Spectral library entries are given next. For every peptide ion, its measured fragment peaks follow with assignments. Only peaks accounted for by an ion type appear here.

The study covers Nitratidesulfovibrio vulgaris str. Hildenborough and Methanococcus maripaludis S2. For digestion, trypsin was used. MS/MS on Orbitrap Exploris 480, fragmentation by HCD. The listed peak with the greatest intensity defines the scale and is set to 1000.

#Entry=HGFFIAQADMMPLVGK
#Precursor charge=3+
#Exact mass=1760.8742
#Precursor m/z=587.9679
          MZ      rel_int   annotation
--------------------------------------
     101.071          274        imm Q
     104.053          245        imm M
     110.072          102        imm H
     120.081          161        imm F
     129.103          130        y1-18
     147.113           56           y1
     183.150          105 internal PL-28
     195.089           80           b2
     200.104          182  internal AQ
     204.135          248           y2
     211.144          189  internal PL
     219.080           48 internal DM-28
     247.076           54  internal DM
     257.175           41        y5^2+
     301.658           71        b5^2+
     303.204          211           y3
     310.213          139 internal PLV
     315.130           45 internal QAD
     318.113           53 internal ADM
     324.144           56        b3-18
     337.177          182        b6^2+
     352.167           40 internal GFF
     416.288           45           y4
     441.255           51 internal MPLV
     461.230          125           a4
     489.226          696           b4
     513.341          888           y5
     536.272          111    y10-18^2+
     574.314          190           a5
     602.310         1000           b5
     644.382          254           y6
     655.333           46        b6-18
     673.347          597           b6
     775.423          213           y7
     801.406          199           b7
     890.452          326           y8
     961.487          316           y9
     970.450           49        b9-17
     987.472          208           b9
    1072.520           86       y10-17
    1118.505           88          b10
Assignment confidence: 99%

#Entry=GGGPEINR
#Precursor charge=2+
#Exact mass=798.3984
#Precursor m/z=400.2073
          MZ      rel_int   annotation
--------------------------------------
     102.055          219        imm E
     115.050           96           b2
     175.119          227           y1
     289.162          233           y2
     305.669          118     y5-18^2+
     314.675         1000        y5^2+
     334.181           95     y6-18^2+
     343.186          202        y6^2+
     385.219          132        y3-17
     402.246          515           y3
     513.278          202        y4-18
     531.289          656           y4
     628.337          645           y5
     685.364          114           y6
Assignment confidence: 99%

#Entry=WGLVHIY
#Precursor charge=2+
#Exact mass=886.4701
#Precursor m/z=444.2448
          MZ      rel_int   annotation
--------------------------------------
     110.071          475        imm H
     136.076          113        imm Y
     159.092         1000        imm W
     182.081          127           y1
     244.109           86           b2
     295.166          190           y2
     297.163           25        b5^2+
     350.219          215 internal LVH
     357.192           34           b3
     407.241          480 internal GLVH
     432.225          365           y3
     435.730          473 parent-17^2+
     463.305           27 internal LVHI
     531.292          104           y4
     565.327           39           a5
     593.320          114           b5
     644.376           68           y5
     701.400          491           y6
Assignment confidence: 99%

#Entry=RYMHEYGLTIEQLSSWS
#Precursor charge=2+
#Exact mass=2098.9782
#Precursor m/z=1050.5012
          MZ      rel_int   annotation
--------------------------------------
     101.071          100        imm Q
     110.072           95        imm H
     136.076           79        imm Y
     159.092          286        imm W
     258.110           71  internal EQ
     274.120          187        y2-18
     292.129          165           y2
     361.152           61        y3-18
     371.195          114 internal IEQ
     451.214           81           b3
     525.743           64        b8^2+
     567.263          239     b9-18^2+
     576.273          246        b9^2+
     588.271          187           b4
     623.810          137    b10-18^2+
     632.813           86       b10^2+
     697.334          492       b11^2+
     717.315          265           b5
     752.348          124    b12-18^2+
     761.363          867       b12^2+
     761.864         1000 b12^2+ isotope
     817.903          392       b13^2+
     852.412          248    b14-18^2+
     852.916          301    b14-17^2+
     861.427          148       b14^2+
     880.378          200           b6
     895.930          181    b15-18^2+
     896.436          221    b15-17^2+
     937.417          105           b7
    1033.488           80        y9-17
    1042.001          133 parent-17^2+
    1151.544          162           b9
    1264.613          283          b10
    1393.662          229          b11
    1521.726          107          b12
    1522.733          126  b12 isotope
Assignment confidence: 99%

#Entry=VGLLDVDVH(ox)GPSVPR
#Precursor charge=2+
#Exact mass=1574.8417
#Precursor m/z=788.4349
          MZ      rel_int   annotation
--------------------------------------
     110.072          135        imm H
     129.103          433           a2
     157.098           61           b2
     171.113           53  internal GL
     175.120          111           y1
     201.125           46 internal LD-28
     229.119           63  internal LD
     270.183          416           b3
     272.173          333           y2
     284.199           47 internal GLL
     342.205           71 internal LLD
     355.272          106           a4
     383.268           51           b4
     399.226          101 internal GLLD
     470.302           52           a5
     480.284           84        b5-18
     490.254           50        y9^2+
     498.295          200           b5
     539.790           67       y10^2+
     555.331           48           y5
     612.350          195           y6
     653.846           50       y12^2+
     712.393           64           b7
     748.380           79        y7-17
     765.405          299           y7
     779.424           45 parent-18^2+
     864.474          310           y8
     979.501         1000           y9
    1078.570          503          y10
    1193.597          911          y11
    1306.683          210          y12
Assignment confidence: 90%